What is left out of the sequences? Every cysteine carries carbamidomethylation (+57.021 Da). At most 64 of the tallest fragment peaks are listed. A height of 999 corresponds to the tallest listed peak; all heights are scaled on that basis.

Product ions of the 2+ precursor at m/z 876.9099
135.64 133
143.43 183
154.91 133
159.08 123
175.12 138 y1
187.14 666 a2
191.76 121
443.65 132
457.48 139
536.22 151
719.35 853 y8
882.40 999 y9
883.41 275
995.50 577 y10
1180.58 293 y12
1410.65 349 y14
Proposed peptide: TIQDDGQLYGGGQASSR
Confidence: fairly high
PTMs: none
Monoisotopic mass: 1751.8075 Da
Share of listed intensity explained: 74%
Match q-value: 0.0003
From protein: UDP-2,3-diacetamido-2,3-dideoxy-D-glucuronate 2-epimerase (wbpI, G3XD61)
Protein positions: 330-346
Precursor neutral mass: 1751.805 Da

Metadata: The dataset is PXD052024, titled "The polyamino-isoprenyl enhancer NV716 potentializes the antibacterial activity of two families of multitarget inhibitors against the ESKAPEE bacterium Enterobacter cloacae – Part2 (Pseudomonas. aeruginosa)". Sample from Pseudomonas aeruginosa BWHPSA046. Sample conditions: strain: PAO1; material: total cell lysate; extract: streptavidin enrichment of desthiobiotin-clicked proteins. Digestion: trypsin. Analysis was carried out on Q Exactive Plus. Fragment m/z values are singly charged equivalents where a charge could be assigned, and as recorded otherwise.